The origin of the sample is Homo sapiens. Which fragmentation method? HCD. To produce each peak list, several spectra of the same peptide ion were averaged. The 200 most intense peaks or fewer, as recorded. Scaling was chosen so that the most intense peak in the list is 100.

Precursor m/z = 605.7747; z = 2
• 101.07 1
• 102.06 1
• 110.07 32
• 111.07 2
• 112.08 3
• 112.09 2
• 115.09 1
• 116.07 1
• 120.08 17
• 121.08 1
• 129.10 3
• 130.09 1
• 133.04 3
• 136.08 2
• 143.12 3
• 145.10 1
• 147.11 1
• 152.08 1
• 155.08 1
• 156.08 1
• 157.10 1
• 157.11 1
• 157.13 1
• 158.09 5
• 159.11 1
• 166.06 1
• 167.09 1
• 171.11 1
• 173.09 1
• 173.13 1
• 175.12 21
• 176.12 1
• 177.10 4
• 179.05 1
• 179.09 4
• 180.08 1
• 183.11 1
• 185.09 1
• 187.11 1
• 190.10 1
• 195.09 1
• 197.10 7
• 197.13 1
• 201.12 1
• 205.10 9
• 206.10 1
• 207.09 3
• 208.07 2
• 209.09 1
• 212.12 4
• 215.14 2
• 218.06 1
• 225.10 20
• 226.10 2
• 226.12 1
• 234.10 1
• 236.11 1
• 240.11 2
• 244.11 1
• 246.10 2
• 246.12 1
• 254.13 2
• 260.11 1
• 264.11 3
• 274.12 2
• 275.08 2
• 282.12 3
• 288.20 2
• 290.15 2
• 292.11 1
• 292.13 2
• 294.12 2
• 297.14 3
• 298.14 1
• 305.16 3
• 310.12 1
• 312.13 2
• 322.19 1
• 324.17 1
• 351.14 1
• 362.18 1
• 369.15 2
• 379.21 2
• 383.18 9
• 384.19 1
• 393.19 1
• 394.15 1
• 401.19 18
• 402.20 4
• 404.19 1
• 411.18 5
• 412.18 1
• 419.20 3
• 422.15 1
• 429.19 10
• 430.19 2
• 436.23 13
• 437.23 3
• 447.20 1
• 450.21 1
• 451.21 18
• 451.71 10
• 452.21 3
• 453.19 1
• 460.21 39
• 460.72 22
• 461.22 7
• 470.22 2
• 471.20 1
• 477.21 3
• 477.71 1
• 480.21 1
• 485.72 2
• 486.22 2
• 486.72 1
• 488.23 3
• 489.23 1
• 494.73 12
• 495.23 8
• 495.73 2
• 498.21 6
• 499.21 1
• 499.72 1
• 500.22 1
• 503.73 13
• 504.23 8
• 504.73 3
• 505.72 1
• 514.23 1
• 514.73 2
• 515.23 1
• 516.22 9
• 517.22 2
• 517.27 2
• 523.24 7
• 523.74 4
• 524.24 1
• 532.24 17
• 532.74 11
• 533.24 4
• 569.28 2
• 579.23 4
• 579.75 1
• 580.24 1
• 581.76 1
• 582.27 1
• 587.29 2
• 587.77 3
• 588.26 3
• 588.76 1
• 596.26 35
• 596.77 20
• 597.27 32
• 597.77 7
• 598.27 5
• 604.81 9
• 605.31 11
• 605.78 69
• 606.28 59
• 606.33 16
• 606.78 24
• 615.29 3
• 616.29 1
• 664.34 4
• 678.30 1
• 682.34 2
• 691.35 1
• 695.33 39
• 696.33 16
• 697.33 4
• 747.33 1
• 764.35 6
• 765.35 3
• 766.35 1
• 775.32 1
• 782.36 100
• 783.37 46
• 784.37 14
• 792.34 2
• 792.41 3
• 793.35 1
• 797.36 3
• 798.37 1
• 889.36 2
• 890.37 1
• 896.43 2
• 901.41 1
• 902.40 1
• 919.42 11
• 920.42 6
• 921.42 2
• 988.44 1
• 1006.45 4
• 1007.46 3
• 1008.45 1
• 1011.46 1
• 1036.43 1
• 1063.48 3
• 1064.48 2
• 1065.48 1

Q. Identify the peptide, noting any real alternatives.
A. FGSHSVC[Carbamidomethyl]GGFR, probability 99%

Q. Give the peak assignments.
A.
110.07 imm(H)
111.07 imm(H) isotope
112.09 imm(R-NH3)
120.08 imm(F)
121.08 imm(F) isotope
133.04 imm(C(cam))
157.11 y1-H2O
158.09 y1-NH3
159.11 internal SV-CO
175.12 y1
176.12 y1 isotope
177.10 a2
187.11 internal SV
197.10 internal SH-CO
205.10 b2
206.10 b2 isotope
207.09 internal SH-H2O
218.06 internal C[Carbamidomethyl]G
225.10 internal SH
226.10 internal SH isotope
260.11 internal VC[Carbamidomethyl]
264.11 internal GSH-H2O
274.12 b3-H2O
275.08 internal C[Carbamidomethyl]GG
282.12 internal GSH
292.13 b3
294.12 internal SHS-H2O
305.16 y2-NH3
312.13 internal SHS
322.19 y2
324.17 internal HSV
362.18 y3-NH3
369.15 internal GSHS
379.21 y3
401.19 a4
402.20 a4 isotope
411.18 b4-H2O
412.18 b4-H2O isotope
419.20 y4-NH3
422.15 internal C[Carbamidomethyl]GGF
429.19 b4
430.19 b4 isotope
436.23 y4
437.23 y4 isotope
451.21 y8-H2O++
451.71 y8-H2O++ isotope
452.21 y8-H2O++ 2nd isotope
460.21 y8++
460.72 y8++ isotope
461.22 y8++ 2nd isotope
488.23 a5
489.23 a5 isotope
494.73 y9-H2O++
495.23 y9-H2O++ isotope
495.73 y9-H2O++ 2nd isotope
498.21 b5-H2O
499.21 b5-H2O isotope
503.73 y9++
504.23 y9++ isotope
504.73 y9++ 2nd isotope
516.22 b5
517.22 b5 isotope
523.24 y10-H2O++
523.74 y10-H2O++ isotope
524.24 y10-H2O++ 2nd isotope
532.24 y10++
532.74 y10++ isotope
533.24 y10++ 2nd isotope
579.23 y5-NH3
580.24 y5-NH3 isotope
587.29 a6
596.26 y5
605.78 precursor++
606.28 precursor++ isotope
606.78 precursor++ 2nd isotope
615.29 b6
616.29 b6 isotope
678.30 y6-NH3
695.33 y6
696.33 y6 isotope
697.33 y6 2nd isotope
747.33 a7
764.35 y7-H2O
765.35 y7-H2O isotope
766.35 y7-H2O 2nd isotope
775.32 b7
782.36 y7
783.37 y7 isotope
784.37 y7 2nd isotope
889.36 b9
890.37 b9 isotope
901.41 y8-H2O
902.40 y8-H2O isotope
919.42 y8
920.42 y8 isotope
921.42 y8 2nd isotope
988.44 y9-H2O
1006.45 y9
1007.46 y9 isotope
1008.45 a10
1036.43 b10
1063.48 y10
1064.48 y10 isotope
1065.48 y10 2nd isotope